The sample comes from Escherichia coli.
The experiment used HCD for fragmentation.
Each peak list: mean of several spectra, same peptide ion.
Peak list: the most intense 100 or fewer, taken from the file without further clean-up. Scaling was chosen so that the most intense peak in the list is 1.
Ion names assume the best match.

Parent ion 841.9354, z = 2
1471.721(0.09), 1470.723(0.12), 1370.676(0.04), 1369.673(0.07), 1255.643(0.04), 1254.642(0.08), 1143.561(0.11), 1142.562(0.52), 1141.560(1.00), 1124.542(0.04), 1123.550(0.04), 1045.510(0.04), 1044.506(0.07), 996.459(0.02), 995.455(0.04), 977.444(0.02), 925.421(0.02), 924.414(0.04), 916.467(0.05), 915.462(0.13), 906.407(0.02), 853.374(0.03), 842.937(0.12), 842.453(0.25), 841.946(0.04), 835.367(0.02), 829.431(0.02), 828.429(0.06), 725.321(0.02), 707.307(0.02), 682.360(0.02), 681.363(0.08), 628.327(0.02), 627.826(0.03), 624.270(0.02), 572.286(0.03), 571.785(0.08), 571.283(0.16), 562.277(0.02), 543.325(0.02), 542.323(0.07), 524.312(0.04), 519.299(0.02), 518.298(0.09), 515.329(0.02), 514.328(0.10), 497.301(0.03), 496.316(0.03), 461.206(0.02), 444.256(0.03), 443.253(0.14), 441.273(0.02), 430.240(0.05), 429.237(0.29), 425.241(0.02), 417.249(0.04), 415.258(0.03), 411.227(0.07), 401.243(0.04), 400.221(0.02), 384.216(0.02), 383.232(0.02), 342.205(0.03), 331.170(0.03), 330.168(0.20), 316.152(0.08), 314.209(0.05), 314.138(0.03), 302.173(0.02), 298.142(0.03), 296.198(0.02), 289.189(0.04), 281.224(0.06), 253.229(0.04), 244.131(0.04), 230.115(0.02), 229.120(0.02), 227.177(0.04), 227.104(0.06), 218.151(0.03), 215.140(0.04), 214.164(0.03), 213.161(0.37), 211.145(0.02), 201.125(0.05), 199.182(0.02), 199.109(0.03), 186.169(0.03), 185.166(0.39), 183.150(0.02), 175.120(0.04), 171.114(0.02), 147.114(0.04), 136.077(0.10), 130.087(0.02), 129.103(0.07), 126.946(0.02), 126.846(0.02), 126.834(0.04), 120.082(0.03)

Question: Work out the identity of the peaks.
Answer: 147.114 (y1 +K) | 218.151 (y2 +A) | 289.189 (y3 +A) | 417.249 (y4 +Q) | 518.298 (y5 +T) | 681.363 (y6 +Y) | 828.429 (y7 +F) | 915.462 (y8 +S) | 1044.506 (y9 +E) | 1141.560 (y10 +P) | 571.283 (y10(2+)) | 1254.642 (y11 +L) | 627.826 (y11(2+)) | 1369.673 (y12 +D) | 1470.723 (y13 +T) | 213.161 (b2 +LV) | 314.209 (b3 +T) | 429.237 (b4 +D) | 542.323 (b5 +L) | 129.103 (y1-H2O) | 130.087 (y1-NH3) | 201.125 (y2-NH3) | 400.221 (y4-NH3) | 1123.550 (y10-H2O) | 562.277 (y10-H2O(2+)) | 296.198 (b3-H2O) | 411.227 (b4-H2O) | 524.312 (b5-H2O) | 185.166 (a2) | 401.243 (a4) | 514.328 (a5) | 841.946 (prec(2+)) | 183.150 (int(LP-CO)) | 199.109 (int(PE-CO)) | 211.145 (int(LP)) | 227.104 (int(PE)) | 229.120 (int(DL)) | 230.115 (int(TQ)) | 298.142 (int(VTD-H2O)) | 314.138 (int(PES)) | 316.152 (int(VTD)) | 330.168 (int(TDL)) | 461.206 (int(PESF)) | 624.270 (int(PESFY)) | 725.321 (int(PESFYT)) | 120.082 (imm. F) | 136.077 (imm. Y) | 186.169 (a2 isotope) | 214.164 (b2 isotope) | 331.170 (int(TDL) isotope) | 430.240 (b4 isotope) | 515.329 (a5 isotope) | 519.299 (y5 isotope) | 543.325 (b5 isotope) | 571.785 (y10(2+) isotope) | 572.286 (y10(2+) 2nd isotope) | 628.327 (y11(2+) isotope) | 682.360 (y6 isotope) | 829.431 (y7 isotope) | 916.467 (y8 isotope) | 1045.510 (y9 isotope) | 1124.542 (y10-H2O isotope) | 1142.562 (y10 isotope) | 1143.561 (y10 2nd isotope) | 1255.643 (y11 isotope) | 1370.676 (y12 isotope) | 1471.721 (y13 isotope)

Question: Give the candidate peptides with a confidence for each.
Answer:
* LVTDLPESFYTQAAK, probability 99%

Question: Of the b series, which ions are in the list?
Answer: b2, b3, b4 and b5.

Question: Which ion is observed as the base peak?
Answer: That's y10 at m/z 1141.560, in other words the last 10 residues (PESFYTQAAK), charge 1+.

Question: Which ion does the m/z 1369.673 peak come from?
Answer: For m/z 1369.673, the assignment is y12: the last 12 residues (DLPESFYTQAAK), charge 1+.

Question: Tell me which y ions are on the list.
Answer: y1, y2, y3, y4, y5, y6, y7, y8, y9, y10, y11, y12 and y13.